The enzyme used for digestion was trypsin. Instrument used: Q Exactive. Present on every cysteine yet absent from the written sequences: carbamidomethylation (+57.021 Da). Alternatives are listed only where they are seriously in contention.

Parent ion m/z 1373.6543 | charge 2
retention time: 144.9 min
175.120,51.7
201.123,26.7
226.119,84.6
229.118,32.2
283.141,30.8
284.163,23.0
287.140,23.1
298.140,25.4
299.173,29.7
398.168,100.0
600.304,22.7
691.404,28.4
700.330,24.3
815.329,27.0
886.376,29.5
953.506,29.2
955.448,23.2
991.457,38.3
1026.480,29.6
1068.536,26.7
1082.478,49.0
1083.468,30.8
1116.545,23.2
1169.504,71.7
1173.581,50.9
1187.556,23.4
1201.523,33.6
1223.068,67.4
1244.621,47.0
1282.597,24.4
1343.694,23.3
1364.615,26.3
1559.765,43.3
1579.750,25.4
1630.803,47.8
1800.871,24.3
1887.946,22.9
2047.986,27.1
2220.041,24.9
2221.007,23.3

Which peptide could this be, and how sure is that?
LSTPQGDCSGLASEVAGYFDKVSSALS
P(correct): 0.99
Alternatives: none found

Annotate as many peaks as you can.
- b2, 201.123
- internal-PQ, 226.119
- internal-EV, 229.118
- internal-PQG, 283.141
- b3-H2O, 284.163
- internal-PQGD, 398.168
- y7, 691.404
- y9, 953.506
- y10, 1116.545
- y11, 1173.581
- b12, 1187.556
- y24^2+, 1223.068
- y12, 1244.621
- y13, 1343.694
- y15, 1559.765
- y16, 1630.803
- y18, 1800.871
- y19, 1887.946
- y20, 2047.986
- y22, 2220.041

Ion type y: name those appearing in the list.
y7, y9, y10, y11, y12, y13, y15, y16, y18, y19, y20, y22 and y24.

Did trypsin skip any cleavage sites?
1; cleavage was missed after K21.

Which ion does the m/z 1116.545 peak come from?
m/z 1116.545 is identified as y10, representing the last 10 residues (YFDKVSSALS), charge 1+.

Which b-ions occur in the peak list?
b2 and b12.